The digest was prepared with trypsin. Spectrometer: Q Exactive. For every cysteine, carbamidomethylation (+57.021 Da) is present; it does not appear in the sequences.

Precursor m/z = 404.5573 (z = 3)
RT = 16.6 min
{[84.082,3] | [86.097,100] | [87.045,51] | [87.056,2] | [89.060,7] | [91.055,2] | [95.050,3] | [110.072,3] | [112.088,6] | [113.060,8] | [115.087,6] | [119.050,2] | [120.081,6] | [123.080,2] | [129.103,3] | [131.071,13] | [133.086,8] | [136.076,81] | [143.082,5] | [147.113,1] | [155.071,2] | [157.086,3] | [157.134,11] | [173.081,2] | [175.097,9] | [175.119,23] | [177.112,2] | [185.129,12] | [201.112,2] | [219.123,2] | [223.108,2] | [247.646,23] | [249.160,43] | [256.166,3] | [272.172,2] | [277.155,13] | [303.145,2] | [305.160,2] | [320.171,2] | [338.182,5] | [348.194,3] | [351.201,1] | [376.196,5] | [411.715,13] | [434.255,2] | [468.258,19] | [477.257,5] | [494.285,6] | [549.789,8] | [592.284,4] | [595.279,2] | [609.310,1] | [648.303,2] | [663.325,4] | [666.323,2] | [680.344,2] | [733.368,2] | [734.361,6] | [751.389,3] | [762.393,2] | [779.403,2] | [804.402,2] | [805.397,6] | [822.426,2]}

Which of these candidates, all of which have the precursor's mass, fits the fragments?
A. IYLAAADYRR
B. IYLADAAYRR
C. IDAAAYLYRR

The peptide is IYLAAADYRR (A).

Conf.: 99%
Ion assignments: y1 175.119, y3 494.285, y3(2+) 247.646, y4 609.310, y4(2+) 305.160, y5 680.344, y6 751.389, y6(2+) 376.196, y7 822.426, y7(2+) 411.715, y8(2+) 468.258, y9(2+) 549.789, b2 277.155, y3-NH3 477.257, y4-NH3 592.284, y5-NH3 663.325, y6-NH3 734.361, y7-NH3 805.397, a2 249.160, internal AA-CO 115.087, internal AA 143.082, internal LA-CO 157.134, internal LA 185.129, internal LAA 256.166, internal YR 320.171, internal YLA 348.194, L/I immonium 86.097, R-NH3 immonium 112.088, Y immonium 136.076